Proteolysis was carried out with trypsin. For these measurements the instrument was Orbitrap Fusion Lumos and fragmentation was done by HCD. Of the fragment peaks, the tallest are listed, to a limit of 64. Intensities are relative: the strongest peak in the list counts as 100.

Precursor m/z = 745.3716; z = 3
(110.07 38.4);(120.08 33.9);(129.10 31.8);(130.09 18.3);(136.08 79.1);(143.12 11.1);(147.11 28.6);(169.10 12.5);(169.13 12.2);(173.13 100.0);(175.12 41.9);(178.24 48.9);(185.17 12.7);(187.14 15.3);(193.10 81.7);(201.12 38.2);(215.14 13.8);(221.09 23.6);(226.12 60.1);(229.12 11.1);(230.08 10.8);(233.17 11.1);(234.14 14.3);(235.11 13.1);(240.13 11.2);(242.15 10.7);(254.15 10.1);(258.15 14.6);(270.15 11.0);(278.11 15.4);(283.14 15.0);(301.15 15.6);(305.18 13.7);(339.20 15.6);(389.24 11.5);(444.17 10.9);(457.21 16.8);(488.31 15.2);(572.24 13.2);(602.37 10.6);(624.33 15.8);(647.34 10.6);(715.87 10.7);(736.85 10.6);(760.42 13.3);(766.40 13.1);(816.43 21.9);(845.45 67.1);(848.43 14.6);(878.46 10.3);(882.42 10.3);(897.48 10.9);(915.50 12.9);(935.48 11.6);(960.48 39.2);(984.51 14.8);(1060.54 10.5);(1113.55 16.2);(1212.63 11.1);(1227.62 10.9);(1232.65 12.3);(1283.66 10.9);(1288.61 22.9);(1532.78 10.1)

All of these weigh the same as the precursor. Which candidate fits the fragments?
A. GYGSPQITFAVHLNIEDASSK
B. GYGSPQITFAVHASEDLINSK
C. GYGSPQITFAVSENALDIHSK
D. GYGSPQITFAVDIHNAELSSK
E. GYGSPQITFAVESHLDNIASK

E = GYGSPQITFAVESHLDNIASK.

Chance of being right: 0.90
Annotated peaks: 110.07 [imm H]; 120.08 [imm F]; 129.10 [y1-18]; 130.09 [y1-17]; 136.08 [imm Y]; 147.11 [y1]; 193.10 [a2]; 201.12 [y4-17^2+]; 221.09 [b2]; 234.14 [y2]; 258.15 [y5-17^2+]; 278.11 [b3]; 305.18 [y3]; 339.20 [internal PQI]; 572.24 [b6-18]; 647.34 [y6]; 715.87 [y13^2+]; 760.42 [y7]; 766.40 [y14^2+]; 878.46 [y16-17^2+]; 897.48 [y8]; 935.48 [y17^2+]; 984.51 [y9]; 1113.55 [y10]; 1212.63 [y11]; 1283.66 [y12]